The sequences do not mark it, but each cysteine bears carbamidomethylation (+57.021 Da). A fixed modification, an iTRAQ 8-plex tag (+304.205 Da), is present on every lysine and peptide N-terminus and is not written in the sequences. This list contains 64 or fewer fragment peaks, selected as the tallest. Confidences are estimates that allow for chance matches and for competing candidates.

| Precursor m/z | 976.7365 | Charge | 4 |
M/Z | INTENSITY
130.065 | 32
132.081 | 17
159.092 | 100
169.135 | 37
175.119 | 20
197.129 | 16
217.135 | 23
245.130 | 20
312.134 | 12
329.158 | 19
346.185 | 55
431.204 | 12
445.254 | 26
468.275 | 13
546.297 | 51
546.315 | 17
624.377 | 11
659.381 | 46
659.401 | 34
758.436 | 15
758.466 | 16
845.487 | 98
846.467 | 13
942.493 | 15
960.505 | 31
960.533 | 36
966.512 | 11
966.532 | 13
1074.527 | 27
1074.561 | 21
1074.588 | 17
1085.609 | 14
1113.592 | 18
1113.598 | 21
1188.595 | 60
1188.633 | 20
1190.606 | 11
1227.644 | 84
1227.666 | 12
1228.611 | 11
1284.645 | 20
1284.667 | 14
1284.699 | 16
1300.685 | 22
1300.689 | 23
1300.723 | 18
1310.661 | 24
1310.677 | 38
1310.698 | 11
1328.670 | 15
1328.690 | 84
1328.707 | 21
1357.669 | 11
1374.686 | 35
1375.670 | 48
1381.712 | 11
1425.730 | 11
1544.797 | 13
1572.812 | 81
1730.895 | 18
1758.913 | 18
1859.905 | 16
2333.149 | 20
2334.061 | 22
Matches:
  YRPSSAFNTPFWTTN[+0.9840]SGNPVWNNN[+0.9840]SVLTVGNR | low
  YRPSSAFNTPFWTTNSGN[+0.9840]PVWNNN[+0.9840]SVLTVGNR | very low
  YRPSSAFNTPFWTTNSGNPVWNN[+0.9840]NSVLTVGNR picked at isotope +1 | very low
Observed mass: 3902.917 Da
Fragment ions for the first candidate:
mz,ion
159.092,W immonium
169.135,int(PV-CO)
175.119,y1
197.129,int(PV)
217.135,int(PF-CO)
245.130,int(PF)
329.158,y3-NH3
346.185,y3
445.254,y4
468.275,b1
546.297,y5
624.377,b2
659.381,y6
758.466,y7
845.487,y8
942.493,y9-H2O
960.505,y9
966.532,b6
1074.561,y10
1085.609,a7
1113.598,b7
1188.595,y11
1227.644,b8
1300.689,a9
1310.677,b9-H2O
1328.690,b9
1357.669,y12-NH3
1374.686,y12
1425.730,b10
1572.812,b11
1730.895,a12
1758.913,b12
1859.905,b13

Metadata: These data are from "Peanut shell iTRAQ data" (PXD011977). Sample organism: Arachis hypogaea. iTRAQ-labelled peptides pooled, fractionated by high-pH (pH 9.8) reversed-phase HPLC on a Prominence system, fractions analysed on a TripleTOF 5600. Recorded for this sample: run type: fraction series; material: shell; extract: high-pH reversed-phase peptide fraction; itraq channels: mixed treatment conditions. The peptides result from digestion with trypsin. Tandem mass spectra were obtained on TripleTOF 5600.